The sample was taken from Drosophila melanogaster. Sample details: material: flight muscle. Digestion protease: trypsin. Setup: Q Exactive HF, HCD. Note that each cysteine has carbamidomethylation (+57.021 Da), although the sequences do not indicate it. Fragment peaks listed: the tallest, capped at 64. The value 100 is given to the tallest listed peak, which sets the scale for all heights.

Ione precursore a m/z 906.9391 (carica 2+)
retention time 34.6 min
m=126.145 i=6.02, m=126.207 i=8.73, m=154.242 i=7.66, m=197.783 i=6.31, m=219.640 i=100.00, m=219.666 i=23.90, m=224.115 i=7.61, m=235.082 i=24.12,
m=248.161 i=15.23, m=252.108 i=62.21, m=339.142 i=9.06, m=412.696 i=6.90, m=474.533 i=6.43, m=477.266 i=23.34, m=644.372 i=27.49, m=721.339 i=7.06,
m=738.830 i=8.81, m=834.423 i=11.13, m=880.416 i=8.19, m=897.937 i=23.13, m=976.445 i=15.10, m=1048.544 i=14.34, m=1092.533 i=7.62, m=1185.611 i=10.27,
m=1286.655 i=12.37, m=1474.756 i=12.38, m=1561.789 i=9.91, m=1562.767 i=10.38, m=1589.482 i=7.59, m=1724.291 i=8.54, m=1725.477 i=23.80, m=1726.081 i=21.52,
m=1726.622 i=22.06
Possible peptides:
- NHSSTTHTILEDSAATK, probability 99%
Mods: none; Chemical formula: C74H121N23O30; Monoisotopic mass: 1811.8650 Da; Explained intensity: 45%; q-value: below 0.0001; Observed mass: 1811.864 Da
Annotated peaks:
mz,ion
224.115,a(2)
235.082,b(2)-NH3
248.161,y(2)
252.108,b(2)
339.142,b(3)
477.266,y(5)
721.339,y(7)
738.830,b(14)-H2O(2+)
834.423,y(8)
897.937,precursor-H2O(2+)
1048.544,y(10)
1092.533,b(10)
1185.611,y(11)
1286.655,y(12)
1474.756,y(14)
1561.789,y(15)